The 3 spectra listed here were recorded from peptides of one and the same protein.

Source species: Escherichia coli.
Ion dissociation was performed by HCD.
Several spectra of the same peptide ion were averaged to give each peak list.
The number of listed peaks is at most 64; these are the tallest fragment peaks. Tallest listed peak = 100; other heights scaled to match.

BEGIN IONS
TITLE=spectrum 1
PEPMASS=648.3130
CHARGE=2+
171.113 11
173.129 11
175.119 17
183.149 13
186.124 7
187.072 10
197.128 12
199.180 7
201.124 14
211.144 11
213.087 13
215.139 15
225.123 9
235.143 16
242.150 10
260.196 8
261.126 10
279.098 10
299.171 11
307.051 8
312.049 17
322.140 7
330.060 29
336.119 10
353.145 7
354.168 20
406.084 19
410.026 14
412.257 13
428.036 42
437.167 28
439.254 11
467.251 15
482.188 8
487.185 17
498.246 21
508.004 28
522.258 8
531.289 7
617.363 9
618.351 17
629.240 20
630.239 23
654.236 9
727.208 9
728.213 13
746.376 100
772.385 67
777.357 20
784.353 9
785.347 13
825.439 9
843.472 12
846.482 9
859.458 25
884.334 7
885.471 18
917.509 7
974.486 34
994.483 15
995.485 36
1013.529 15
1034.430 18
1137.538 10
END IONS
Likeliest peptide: TGYDLPMEELK
Confidence in the match: 99%
Peak labels:
y2: 260.196
y6: 746.376
y7: 859.458
y8: 974.486
b3: 322.140
b4: 437.167

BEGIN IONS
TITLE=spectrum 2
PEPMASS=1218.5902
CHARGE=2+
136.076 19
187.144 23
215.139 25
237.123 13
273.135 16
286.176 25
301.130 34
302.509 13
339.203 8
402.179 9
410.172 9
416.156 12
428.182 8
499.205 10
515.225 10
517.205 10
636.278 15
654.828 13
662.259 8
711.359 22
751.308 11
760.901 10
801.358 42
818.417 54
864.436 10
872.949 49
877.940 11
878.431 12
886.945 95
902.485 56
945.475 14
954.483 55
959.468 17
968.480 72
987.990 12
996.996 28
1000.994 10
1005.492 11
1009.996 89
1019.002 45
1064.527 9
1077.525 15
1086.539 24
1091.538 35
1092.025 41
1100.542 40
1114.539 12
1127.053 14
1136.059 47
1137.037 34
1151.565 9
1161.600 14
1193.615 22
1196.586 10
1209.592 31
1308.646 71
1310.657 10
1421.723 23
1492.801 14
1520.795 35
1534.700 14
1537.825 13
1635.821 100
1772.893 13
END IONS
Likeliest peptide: TLAAQFNRPGHDIVDHYTYAF
Confidence in the match: 99%
Peak labels:
y2: 237.123
y6: 801.358
y13: 1534.700
b2: 215.139
b3: 286.176
b8: 902.485
b11: 1193.615
b12: 1308.646
b12^2: 654.828
b13: 1421.723
b13^2: 711.359
b14: 1520.795
b14^2: 760.901
b15: 1635.821
b15^2: 818.417
b16: 1772.893
b16^2: 886.945
b17^2: 968.480
b18^2: 1019.002
b19^2: 1100.542
b20^2: 1136.059
b4-18: 339.203
b16-18^2: 877.940
b16-17^2: 878.431
b17-18^2: 959.468
b18-18^2: 1009.996
b19-18^2: 1091.538
b19-17^2: 1092.025
b20-18^2: 1127.053
a2: 187.144
a14: 1492.801
p-18^2: 1209.592
internal HY-28: 273.135
internal HY: 301.130
internal HYT: 402.179
internal YTY-18: 410.172
internal DHY: 416.156
internal YTY: 428.182
internal VDHY: 515.225
internal DHYT: 517.205
immonium Y: 136.076

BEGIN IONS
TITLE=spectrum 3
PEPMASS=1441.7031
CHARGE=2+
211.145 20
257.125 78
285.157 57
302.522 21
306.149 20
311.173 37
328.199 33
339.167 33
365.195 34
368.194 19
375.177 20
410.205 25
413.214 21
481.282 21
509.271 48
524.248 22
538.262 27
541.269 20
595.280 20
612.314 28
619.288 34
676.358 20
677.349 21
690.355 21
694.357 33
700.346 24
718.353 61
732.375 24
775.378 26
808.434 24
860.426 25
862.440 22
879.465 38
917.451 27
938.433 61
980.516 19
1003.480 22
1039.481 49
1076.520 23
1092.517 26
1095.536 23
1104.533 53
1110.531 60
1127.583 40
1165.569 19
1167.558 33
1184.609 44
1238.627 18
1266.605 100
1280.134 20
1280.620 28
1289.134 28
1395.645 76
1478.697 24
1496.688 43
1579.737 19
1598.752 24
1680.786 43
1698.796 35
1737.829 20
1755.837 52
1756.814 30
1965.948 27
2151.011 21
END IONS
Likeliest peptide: TPGHPEVGYTAGVETTTGPLGQGIANAVGM
Confidence in the match: 99%
Peak labels:
y3: 306.149
y8: 732.375
y9: 860.426
y10: 917.451
y12: 1127.583
y13: 1184.609
b6: 619.288
b7: 718.353
b8: 775.378
b9: 938.433
b10: 1039.481
b11: 1110.531
b12: 1167.558
b13: 1266.605
b14: 1395.645
b15: 1496.688
b17: 1698.796
b18: 1755.837
b20: 1965.948
b22: 2151.011
b23^2: 1104.533
b27^2: 1289.134
y17-18: 1598.752
b4-18: 375.177
b7-18: 700.346
b11-18: 1092.517
b15-18: 1478.697
b16-18: 1579.737
b17-18: 1680.786
b18-18: 1737.829
b23-18^2: 1095.536
b27-18^2: 1280.134
b27-17^2: 1280.620
a7: 690.355
a13: 1238.627
internal PL: 211.145
internal ANA: 257.125
internal NAV: 285.157
b18+i: 1756.814

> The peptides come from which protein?
Transketolase 1 (tktA, P27302).

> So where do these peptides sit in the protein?
TGYDLPMEELK (78-88), TPGHPEVGYTAGVETTTGPLGQGIANAVGM (97-126), TLAAQFNRPGHDIVDHYTYAF (132-152).

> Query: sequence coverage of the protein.
They cover 62 of 663 residues (9%).